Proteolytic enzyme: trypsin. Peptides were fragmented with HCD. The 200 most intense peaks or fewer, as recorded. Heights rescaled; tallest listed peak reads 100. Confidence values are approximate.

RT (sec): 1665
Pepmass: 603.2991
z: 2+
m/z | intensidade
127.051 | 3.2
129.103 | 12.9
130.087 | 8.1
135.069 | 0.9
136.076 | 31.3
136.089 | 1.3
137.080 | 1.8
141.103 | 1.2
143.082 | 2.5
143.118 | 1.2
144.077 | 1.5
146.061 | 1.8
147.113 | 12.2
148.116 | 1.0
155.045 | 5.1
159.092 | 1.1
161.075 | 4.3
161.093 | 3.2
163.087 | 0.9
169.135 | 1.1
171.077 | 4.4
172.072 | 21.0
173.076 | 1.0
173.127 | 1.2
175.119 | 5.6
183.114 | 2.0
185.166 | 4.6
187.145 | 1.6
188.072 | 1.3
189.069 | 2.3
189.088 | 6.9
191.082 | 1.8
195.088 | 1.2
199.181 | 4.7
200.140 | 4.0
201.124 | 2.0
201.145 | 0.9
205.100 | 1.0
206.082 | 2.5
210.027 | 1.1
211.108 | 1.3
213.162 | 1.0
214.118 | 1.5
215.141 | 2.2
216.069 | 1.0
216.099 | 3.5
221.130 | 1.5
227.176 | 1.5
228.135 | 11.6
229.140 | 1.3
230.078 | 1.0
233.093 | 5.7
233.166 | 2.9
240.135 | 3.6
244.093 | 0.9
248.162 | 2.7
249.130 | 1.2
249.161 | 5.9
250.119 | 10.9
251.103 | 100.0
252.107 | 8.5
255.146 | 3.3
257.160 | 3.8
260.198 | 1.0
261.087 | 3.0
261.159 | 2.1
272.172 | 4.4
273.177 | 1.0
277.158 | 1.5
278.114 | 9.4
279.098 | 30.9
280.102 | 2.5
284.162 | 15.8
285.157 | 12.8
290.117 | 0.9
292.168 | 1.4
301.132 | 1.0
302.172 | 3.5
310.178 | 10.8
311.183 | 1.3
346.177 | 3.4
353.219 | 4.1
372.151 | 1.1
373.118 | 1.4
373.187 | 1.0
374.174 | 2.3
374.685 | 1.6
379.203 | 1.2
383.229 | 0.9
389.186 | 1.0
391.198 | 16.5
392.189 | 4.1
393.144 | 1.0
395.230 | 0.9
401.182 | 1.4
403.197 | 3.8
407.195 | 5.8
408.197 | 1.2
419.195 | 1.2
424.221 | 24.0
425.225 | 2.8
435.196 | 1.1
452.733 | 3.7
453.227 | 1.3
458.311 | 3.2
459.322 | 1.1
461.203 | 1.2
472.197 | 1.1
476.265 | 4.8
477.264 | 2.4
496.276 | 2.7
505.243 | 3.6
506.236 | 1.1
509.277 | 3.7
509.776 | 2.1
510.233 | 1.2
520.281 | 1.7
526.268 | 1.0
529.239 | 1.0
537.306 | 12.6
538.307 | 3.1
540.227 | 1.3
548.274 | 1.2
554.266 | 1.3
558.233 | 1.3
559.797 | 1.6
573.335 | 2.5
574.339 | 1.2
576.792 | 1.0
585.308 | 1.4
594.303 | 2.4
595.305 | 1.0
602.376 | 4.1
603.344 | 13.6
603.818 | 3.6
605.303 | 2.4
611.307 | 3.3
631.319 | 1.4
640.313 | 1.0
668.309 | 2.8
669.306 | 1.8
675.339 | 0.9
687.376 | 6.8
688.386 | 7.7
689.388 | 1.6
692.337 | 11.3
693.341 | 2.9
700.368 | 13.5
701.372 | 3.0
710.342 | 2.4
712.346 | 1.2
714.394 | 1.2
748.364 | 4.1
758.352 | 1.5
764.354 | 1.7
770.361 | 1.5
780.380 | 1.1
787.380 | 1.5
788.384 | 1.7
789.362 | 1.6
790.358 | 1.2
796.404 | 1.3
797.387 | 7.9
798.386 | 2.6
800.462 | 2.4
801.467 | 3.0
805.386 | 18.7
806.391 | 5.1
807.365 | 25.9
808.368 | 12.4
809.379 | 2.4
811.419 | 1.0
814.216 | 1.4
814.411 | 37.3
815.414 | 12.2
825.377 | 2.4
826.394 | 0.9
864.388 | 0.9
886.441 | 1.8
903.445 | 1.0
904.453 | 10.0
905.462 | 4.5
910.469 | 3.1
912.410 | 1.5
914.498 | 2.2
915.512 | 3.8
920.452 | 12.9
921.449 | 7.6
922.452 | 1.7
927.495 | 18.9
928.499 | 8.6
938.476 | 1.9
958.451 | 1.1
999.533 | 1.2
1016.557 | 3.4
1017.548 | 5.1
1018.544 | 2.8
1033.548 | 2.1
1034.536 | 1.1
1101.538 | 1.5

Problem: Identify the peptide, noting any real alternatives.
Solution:
* DYINYINYK [99%]

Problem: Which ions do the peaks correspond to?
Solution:
a2	251.103
y6	814.411
imm. Y	136.076
b2	279.098
y3	424.221
y7	927.495
internal YIN	391.198
y5	700.368
y1-H2O	129.103
y4	537.306
y1	147.113
y6 iso1	815.414
internal IN	228.135
internal NY-CO	250.119
y2	310.178
internal NY	278.114
y7 iso1	928.499
a2 iso1	252.107
y1-NH3	130.087
y6-NH3	797.387
internal YI-CO	249.161
y3-NH3	407.195
internal IN-CO	200.140
internal NYIN	505.243
y7-NH3	910.469
y4 iso1	538.307
b2-H2O	261.087
y5 iso1	701.372
y3 iso1	425.225
y6-NH3 iso1	798.386
b2 iso1	280.102
b3-H2O	374.174
imm. Y iso1	137.080
y4-NH3	520.281
internal YI	277.158
y2-H2O	292.168
internal IN iso1	229.140
y2 iso1	311.183
internal YINY	554.266
y3-NH3 iso1	408.197
y1 iso1	148.116
internal IN-CO iso1	201.145
Looks chimeric with: GNLIDSEGFPR/2 at m/z 602.80, with b2 172.072, y1 175.119, y2 272.172, b3 285.157, y4 476.265, y5 605.303, y6 692.337, y7 807.365, y8 920.452